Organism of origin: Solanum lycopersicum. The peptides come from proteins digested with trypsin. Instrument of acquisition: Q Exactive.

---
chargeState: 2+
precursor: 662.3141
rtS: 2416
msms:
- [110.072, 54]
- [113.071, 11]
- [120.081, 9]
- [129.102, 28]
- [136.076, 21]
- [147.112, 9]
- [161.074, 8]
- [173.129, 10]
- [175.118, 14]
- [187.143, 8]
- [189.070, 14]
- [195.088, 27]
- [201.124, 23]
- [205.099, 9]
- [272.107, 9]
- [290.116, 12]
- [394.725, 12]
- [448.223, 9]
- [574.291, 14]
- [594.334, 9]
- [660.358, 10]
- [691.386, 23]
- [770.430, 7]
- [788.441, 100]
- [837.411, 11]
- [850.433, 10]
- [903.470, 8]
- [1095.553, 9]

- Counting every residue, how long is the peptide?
  It contains 13 residues.

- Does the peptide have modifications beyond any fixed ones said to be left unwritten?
  Modifications to report: none.

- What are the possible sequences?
  GMTMDPPGPHGVK
Estimated confidence: very strong
Alternatives: none in contention

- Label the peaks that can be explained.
  imm(H) 110.072; y1-H2O 129.102; y1 147.112; a2 161.074; b2 189.070; internal-HG 195.088; b3-H2O 272.107; b3 290.116; y8 2+ 394.725; y6 594.334; y7 691.386; y8 788.441; y9 903.470

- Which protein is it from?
  Aconitate hydratase (LOC101254008, A0A3Q7HBK4), residues 752 to 764.

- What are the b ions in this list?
  b2 and b3.

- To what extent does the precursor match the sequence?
  Calc. m/z 662.3128, error +1.9 ppm.

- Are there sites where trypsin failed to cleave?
  None were missed.